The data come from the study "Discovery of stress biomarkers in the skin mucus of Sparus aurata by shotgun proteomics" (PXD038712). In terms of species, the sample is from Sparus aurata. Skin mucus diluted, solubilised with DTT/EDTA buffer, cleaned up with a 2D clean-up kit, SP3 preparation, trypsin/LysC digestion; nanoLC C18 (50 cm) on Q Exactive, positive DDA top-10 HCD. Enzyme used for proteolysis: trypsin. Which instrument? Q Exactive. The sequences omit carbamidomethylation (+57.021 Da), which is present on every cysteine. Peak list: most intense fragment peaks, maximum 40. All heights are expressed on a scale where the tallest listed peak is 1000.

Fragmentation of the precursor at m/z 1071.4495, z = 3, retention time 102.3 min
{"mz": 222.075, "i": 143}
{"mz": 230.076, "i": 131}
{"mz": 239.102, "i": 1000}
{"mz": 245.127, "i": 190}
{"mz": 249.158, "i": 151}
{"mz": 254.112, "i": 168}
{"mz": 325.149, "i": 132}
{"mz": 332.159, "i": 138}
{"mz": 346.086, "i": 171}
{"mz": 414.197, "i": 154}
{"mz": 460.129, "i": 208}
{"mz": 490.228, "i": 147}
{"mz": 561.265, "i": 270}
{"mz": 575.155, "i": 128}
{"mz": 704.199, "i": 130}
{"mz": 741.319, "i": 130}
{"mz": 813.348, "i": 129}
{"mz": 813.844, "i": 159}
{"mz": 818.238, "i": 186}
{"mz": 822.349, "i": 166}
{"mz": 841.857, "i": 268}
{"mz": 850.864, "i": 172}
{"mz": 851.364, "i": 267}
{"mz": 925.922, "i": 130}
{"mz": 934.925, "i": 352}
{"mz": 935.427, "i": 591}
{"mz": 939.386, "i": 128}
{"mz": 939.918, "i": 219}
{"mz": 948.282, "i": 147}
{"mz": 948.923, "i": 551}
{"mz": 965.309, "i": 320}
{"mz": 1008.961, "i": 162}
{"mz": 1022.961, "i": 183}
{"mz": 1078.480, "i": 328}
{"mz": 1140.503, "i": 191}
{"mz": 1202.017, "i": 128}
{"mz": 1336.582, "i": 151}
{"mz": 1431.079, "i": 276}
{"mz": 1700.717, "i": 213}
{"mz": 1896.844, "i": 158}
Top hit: FPSSAAGGSGPSHGSGGTGSGPVFNEDNDDDLYG
Conf.: probable
Mods: none | Precursor mass error: +0.9 ppm | Intensity explained: 59% | Bond coverage: 10 of 33 | From protein: Transitional endoplasmic reticulum ATPase (VCP, A0A671VWG5) | Organism: Sparus aurata | Neutral mass: 3211.327 Da | Order not fixed by the main ion series: F1-P2, S4-A5, G7-H13, G14-S20, P22-V23, F24-D31, Y33-G34
Annotated peaks:
ion	m/z
y2	239.102
b23++	948.923
b31++	1431.079
b6	561.265
b21-H2O++	841.857
b21++ 13C	851.364
b23-H2O++	939.918
b21	1700.717
int(DNDD)	460.129
b13	1140.503
b2	245.127
b21++	850.864
int(DDD)	346.086
b20++	822.349
b20-H2O++ 13C	813.844
b23	1896.844
int(PSSAA)	414.197
b5	490.228
b3	332.159
int(DN)	230.076
b18-H2O++	741.319
b20-H2O++	813.348